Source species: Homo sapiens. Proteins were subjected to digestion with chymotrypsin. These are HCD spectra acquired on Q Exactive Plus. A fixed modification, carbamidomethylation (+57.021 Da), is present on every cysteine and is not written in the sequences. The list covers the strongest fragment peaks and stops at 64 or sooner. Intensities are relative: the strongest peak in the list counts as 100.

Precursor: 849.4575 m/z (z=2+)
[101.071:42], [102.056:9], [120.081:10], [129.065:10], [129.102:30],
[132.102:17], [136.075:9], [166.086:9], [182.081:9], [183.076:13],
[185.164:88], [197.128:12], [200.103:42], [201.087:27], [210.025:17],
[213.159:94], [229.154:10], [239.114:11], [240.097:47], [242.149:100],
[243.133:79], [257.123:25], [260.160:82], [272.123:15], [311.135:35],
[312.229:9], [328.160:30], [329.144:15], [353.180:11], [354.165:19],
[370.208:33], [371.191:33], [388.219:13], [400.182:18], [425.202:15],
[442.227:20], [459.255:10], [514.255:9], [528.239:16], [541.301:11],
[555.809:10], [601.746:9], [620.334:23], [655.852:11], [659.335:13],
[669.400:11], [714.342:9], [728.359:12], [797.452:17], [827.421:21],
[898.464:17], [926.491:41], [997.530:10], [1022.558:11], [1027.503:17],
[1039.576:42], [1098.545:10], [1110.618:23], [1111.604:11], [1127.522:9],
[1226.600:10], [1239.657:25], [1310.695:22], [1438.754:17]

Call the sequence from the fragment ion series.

The precursor ion (m/z 849.4575, charge 2+) has a neutral mass of 1696.900 Da.

y series | from C-terminus | start H2O + H+ (19.018):
y1 132.102: +113.084 = L/I
y2 260.160: +128.058 = Q
y3 388.219: +128.059 = Q
y4 459.255: +71.036 = A
y6 659.335: +200.080 = a gap consistent with A + E
Whole peptide (MH+) minus the last y ion: 1038.57 = a gap, left open

The b ions, taken from the N-terminus, build up from a proton (1.007):
b2 213.159: +212.152 = a gap consistent with L/I + V
b3 312.229: +99.070 = V
b5 541.301: +229.072 = a gap consistent with D + N
b6 669.400: +128.099 = K
b7 797.452: +128.052 = Q
b8 926.491: +129.039 = E
b9 1039.576: +113.085 = L/I
b10 1110.618: +71.042 = A
b11 1239.657: +129.039 = E
b12 1310.695: +71.038 = A
b13 1438.754: +128.059 = Q
Interval from the last b ion to the full peptide (MH+ less H2O): 241.14 = a gap consistent with L/I + Q

The steps fix <gap 212.152>V<gap 229.072>KQELAEAQQL, where a mass stands for residues that they leave open. Any L could be I.

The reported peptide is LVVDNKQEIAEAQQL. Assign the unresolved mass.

Gap 212.152 -> LV (212.152)
Gap 229.072 -> DN (229.070)
Total: 1696.900 Da calculated, 1696.900 Da from the precursor.

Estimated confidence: 0.99
Annotated peaks:
101.071: imm. Q
102.056: imm. E
132.102: y1
183.076: internal AE-H2O
185.164: a2
200.103: internal AQ
201.087: internal AE
213.159: b2
242.149: y2-H2O
243.133: y2-NH3
257.123: internal QQ
260.160: y2
272.123: internal AEA
312.229: b3
328.160: internal AQQ
329.144: internal VDN
370.208: y3-H2O
371.191: y3-NH3
388.219: y3
400.182: internal AEAQ
442.227: y4-NH3
459.255: y4
541.301: b5
555.809: b10^2+
620.334: b11^2+
655.852: b12^2+
659.335: y6
669.400: b6
797.452: b7
926.491: b8
1022.558: b9-NH3
1039.576: b9
1110.618: b10
1239.657: b11
1310.695: b12
1438.754: b13